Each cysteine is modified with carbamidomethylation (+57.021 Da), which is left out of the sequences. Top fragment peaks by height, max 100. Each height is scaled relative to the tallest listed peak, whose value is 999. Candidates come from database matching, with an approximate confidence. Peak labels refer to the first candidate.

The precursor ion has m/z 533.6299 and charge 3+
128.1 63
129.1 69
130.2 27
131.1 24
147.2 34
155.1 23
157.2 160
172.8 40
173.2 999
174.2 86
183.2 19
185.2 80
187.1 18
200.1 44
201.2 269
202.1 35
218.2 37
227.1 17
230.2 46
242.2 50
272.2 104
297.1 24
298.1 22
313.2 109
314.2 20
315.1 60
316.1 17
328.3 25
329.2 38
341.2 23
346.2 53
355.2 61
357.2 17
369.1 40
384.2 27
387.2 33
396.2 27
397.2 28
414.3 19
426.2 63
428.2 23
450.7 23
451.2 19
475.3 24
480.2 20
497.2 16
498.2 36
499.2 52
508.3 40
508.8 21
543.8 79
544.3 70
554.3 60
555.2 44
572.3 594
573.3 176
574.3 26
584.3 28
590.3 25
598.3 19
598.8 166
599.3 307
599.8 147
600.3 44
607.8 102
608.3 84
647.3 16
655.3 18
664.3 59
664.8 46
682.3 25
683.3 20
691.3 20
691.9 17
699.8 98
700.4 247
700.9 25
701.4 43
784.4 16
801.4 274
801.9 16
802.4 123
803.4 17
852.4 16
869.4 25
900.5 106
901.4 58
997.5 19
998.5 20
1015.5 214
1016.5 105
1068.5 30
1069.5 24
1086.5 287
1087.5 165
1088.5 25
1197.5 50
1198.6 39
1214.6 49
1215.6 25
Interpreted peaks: {"147.2": "y1 +K", "218.2": "y2 +A", "346.2": "y3 +Q", "475.3": "y4 +E", "572.3": "y5 +P", "700.4": "y6 +K", "801.4": "y7 +T", "900.5": "y8 +V", "1015.5": "y9 +D", "508.3": "y9++", "1086.5": "y10 +A", "543.8": "y10++", "1214.6": "y11 +Q", "607.8": "y11++", "664.3": "y12++ +L", "699.8": "y13++ +A", "201.2": "b2 +SI", "272.2": "b3 +A", "584.3": "b6 +LQA", "200.1": "y2-H2O", "329.2": "y3-NH3", "998.5": "y9-NH3", "1068.5": "y10-H2O", "598.8": "y11-H2O++", "173.2": "a2", "573.3": "y5 isotope", "901.4": "y8 isotope", "1016.5": "y9 isotope", "1087.5": "y10 isotope", "1215.6": "y11 isotope"}
Top candidate: SIALQADVTKPEQAK
Probability correct: 0.99
Molecular formula: C69H119N19O24
Calculated mass: 1597.8675 Da
Share of listed intensity explained: 60%
Bonds covered: 13 of 14
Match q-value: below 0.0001
Protein's organism: Trichodesmium erythraeum

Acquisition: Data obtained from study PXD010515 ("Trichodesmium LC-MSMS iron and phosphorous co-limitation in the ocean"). The biological source of the sample is Trichodesmium erythraeum IMS101. Conditions of this sample: strain: IMS101. Proteolysis: trypsin. Which instrument? Orbitrap Fusion. Fragment m/z values are accurate only to about 0.5.